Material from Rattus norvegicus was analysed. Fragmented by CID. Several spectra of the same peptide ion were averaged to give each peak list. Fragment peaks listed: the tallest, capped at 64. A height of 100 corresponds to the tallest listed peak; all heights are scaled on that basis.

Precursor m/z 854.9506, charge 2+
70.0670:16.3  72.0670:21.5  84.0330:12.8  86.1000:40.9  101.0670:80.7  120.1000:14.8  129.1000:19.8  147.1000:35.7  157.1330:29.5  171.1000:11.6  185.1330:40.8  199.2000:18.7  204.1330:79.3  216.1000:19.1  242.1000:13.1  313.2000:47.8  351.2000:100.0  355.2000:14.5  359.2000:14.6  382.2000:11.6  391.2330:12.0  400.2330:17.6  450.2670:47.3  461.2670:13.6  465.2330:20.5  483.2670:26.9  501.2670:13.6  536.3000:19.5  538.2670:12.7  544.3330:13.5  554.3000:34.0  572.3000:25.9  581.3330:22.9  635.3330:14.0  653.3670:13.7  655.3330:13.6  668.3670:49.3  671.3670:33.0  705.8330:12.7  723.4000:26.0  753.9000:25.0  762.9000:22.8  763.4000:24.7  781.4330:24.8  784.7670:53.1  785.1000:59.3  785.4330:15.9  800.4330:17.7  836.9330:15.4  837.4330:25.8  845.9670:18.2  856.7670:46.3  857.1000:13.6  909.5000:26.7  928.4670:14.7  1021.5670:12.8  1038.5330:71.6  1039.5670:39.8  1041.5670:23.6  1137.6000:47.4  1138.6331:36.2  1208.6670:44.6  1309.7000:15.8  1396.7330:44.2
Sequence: ALQSTAVEQISMVFGK
Est. probability: 99%
Modified residues: none; Molecular formula: C75H125N19O24S; Theoretical neutral mass: 1707.8866 Da; Matched intensity: 62%; Bond coverage: 13 of 15; Stretches of unproven order: A1-L2, G15-K16
Peak assignments:
70.0670:16.3(?)  72.0670:21.5(?)  84.0330:12.8(?)  86.1000:40.9(Imm-L/I)  101.0670:80.7(?)  120.1000:14.8(?)  129.1000:19.8(y1-H2O)  147.1000:35.7(?)  157.1330:29.5(a2)  171.1000:11.6(?)  185.1330:40.8(b2)  199.2000:18.7(?)  204.1330:79.3(y2)  216.1000:19.1(int QS)  242.1000:13.1(?)  313.2000:47.8(b3)  351.2000:100.0(y3)  355.2000:14.5(?)  359.2000:14.6(int STAV)  382.2000:11.6(b4-H2O)  391.2330:12.0(?)  400.2330:17.6(b4)  450.2670:47.3(y4)  461.2670:13.6(?)  465.2330:20.5(?)  483.2670:26.9(b5-H2O)  501.2670:13.6(b5)  536.3000:19.5(?)  538.2670:12.7(?)  544.3330:13.5(?)  554.3000:34.0(b6-H2O)  572.3000:25.9(b6)  581.3330:22.9(y5)  635.3330:14.0(?)  653.3670:13.7(b7-H2O)  655.3330:13.6(y12²⁺)  668.3670:49.3(y6)  671.3670:33.0(b7)  705.8330:12.7(?)  723.4000:26.0(?)  753.9000:25.0(y14-H2O²⁺)  762.9000:22.8(y14²⁺)  763.4000:24.7(y7-H2O)  781.4330:24.8(y7)  784.7670:53.1(?)  785.1000:59.3(?)  785.4330:15.9(?)  800.4330:17.7(b8)  836.9330:15.4(?)  837.4330:25.8(?)  845.9670:18.2(precursor-H2O²⁺)  856.7670:46.3(?)  857.1000:13.6(?)  909.5000:26.7(y8)  928.4670:14.7(b9)  1021.5670:12.8(?)  1038.5330:71.6(y9)  1039.5670:39.8(?)  1041.5670:23.6(b10)  1137.6000:47.4(y10)  1138.6331:36.2(?)  1208.6670:44.6(y11)  1309.7000:15.8(y12)  1396.7330:44.2(y13)